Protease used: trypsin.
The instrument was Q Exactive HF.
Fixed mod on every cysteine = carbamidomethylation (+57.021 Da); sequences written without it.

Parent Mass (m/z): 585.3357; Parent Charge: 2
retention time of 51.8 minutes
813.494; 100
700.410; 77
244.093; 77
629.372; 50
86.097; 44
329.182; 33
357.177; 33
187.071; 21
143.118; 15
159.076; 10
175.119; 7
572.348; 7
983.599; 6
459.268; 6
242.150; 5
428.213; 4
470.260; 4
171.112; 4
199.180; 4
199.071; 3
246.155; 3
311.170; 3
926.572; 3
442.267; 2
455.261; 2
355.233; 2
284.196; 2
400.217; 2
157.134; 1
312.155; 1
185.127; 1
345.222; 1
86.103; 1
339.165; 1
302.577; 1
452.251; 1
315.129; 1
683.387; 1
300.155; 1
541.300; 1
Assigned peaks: nothing assigned
Interpretation: none found